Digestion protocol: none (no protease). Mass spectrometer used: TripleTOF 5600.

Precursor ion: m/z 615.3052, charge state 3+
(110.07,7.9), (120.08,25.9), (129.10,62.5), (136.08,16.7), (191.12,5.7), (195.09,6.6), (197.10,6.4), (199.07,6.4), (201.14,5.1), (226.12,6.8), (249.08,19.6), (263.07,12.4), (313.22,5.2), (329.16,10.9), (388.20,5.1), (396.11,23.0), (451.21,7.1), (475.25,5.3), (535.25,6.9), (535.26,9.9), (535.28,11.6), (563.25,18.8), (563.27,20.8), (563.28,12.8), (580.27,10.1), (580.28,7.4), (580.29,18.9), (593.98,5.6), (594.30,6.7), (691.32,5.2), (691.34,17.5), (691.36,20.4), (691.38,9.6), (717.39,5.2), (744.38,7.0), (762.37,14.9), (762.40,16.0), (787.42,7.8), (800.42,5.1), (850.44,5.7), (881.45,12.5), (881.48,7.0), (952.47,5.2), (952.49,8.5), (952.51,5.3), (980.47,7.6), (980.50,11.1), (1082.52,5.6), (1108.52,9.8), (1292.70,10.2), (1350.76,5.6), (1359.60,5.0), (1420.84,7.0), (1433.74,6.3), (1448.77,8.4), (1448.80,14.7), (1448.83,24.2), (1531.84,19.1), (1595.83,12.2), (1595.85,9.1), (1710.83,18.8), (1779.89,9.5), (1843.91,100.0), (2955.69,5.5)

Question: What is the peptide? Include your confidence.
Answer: GRDSFKAFAKALGVM(+15.99)DD (secure)

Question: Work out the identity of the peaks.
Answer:
120.08  Imm-F
197.10  b2-NH3
249.08  y2
313.22  KAL internal
329.16  b3
396.11  y3
535.26  a5
563.25  b5
593.98  prec-CH4SO+++
594.30  prec-CH4SO+++ iso1
691.36  b6
744.38  b7-H2O
762.40  b7
952.49  a9
980.50  b9
1082.52  y10
1292.70  b12
1448.80  b14
1531.84  b15-CH4SO
1595.83  b15
1710.83  b16
1843.91  prec

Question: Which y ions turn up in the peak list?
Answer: y2, y3 and y10.

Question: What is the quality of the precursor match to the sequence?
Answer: Since the calculated m/z is 615.3051, the error works out to +0.2 ppm.

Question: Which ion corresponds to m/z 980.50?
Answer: m/z 980.50 corresponds to b9, i.e. the first 9 residues (GRDSFKAFA), charge 1+.

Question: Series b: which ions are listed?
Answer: b3, b5, b6, b7, b9, b12, b14, b15 and b16.